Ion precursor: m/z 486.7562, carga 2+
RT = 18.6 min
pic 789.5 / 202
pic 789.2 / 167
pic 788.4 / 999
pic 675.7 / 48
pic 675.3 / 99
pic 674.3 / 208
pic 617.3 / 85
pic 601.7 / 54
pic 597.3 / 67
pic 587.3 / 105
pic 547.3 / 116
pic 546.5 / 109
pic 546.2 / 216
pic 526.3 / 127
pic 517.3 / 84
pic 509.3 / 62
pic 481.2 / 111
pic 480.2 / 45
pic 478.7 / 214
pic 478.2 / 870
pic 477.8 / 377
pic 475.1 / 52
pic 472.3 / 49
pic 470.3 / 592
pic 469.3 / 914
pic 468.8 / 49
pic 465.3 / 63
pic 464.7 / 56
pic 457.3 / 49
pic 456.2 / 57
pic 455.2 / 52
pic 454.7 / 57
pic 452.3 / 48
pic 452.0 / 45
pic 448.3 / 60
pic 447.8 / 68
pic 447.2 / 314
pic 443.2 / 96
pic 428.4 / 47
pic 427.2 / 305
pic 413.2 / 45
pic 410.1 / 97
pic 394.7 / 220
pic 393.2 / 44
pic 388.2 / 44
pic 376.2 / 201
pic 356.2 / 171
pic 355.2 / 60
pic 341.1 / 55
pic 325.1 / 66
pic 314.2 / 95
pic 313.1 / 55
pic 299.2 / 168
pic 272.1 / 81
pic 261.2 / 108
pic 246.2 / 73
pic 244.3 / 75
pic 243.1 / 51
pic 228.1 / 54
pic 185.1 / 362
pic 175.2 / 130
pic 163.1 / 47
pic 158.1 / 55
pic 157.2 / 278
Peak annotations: y3 at 261.2, y4 at 376.2, y5 at 447.2, y6 at 546.2, y7 at 617.3, y8 at 674.3, y9 at 788.4, y9²⁺ at 394.7, b2 at 185.1, b3 at 299.2, b4 at 356.2, b5 at 427.2, b6 at 526.3, b7 at 597.3, y3-H2O at 243.1, b5-NH3 at 410.1, b6-NH3 at 509.3, a2 at 157.2, precursor-H2O²⁺ at 478.2, b5+i at 428.4, y8+i at 675.3
Proposed peptides:
1. AINGAVADGGK - almost certain, 99%
Modifications: none
Calculated mass: 971.5036 Da
Precursor mass error: -5.9 ppm
Share of listed intensity explained: 51%
Bonds covered: 7 of 10
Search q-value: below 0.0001
Protein match: aldehyde dehydrogenase (NAD(+)) (AB1Y20_020851, A0AB34JZD5)
Species: Prymnesium parvum
Neutral mass: 971.498 Da

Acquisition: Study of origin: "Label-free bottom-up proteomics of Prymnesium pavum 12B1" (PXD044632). The biological source of the sample is Prymnesium parvum. Experimental condition: strain: 12B1; material: lyophilized cell pellet; extract: tryptic peptides (urea/SDS lysate). The protease here was trypsin. Fragment spectra were generated by CID and measured on Orbitrap Fusion. The fragment scans are low resolution (about ±0.5 m/z).